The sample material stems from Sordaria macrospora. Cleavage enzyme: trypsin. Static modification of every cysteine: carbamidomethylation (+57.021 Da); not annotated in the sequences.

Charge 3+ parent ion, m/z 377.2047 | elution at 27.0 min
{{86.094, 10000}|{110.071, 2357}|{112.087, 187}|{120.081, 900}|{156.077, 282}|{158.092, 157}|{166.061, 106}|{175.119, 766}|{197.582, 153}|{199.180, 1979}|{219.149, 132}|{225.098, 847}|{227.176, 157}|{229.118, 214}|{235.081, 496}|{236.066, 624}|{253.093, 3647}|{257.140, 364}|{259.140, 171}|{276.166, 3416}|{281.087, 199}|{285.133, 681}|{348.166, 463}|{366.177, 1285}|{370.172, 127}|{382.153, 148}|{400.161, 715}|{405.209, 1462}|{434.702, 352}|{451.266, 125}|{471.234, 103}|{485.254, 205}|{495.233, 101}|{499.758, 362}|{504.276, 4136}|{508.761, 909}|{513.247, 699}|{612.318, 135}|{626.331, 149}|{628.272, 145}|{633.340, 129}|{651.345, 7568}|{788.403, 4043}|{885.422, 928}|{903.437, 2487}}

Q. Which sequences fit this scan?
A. LIDHFVETR (firm, 99%)

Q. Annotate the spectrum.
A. 651.35: y5, 504.28: y4, 788.40: y6, 253.09: internal DH, 276.17: y2, 903.44: y7, 110.07: imm. H, 199.18: a2, 405.21: y3, 366.18: internal IDH, 885.42: y7-H2O, 508.76: y8^2, 120.08: imm. F, 225.10: internal DH-CO, 175.12: y1, 400.16: internal DHF, 513.25: internal IDHF, 285.13: internal HF, 257.14: internal HF-CO, 499.76: y8-H2O^2, 229.12: internal ID, 112.09: imm. R-NH3, 259.14: y2-NH3, 158.09: y1-NH3, 227.18: b2, 626.33: b5, 633.34: y5-H2O

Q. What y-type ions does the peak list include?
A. y1, y2, y3, y4, y5, y6, y7 and y8.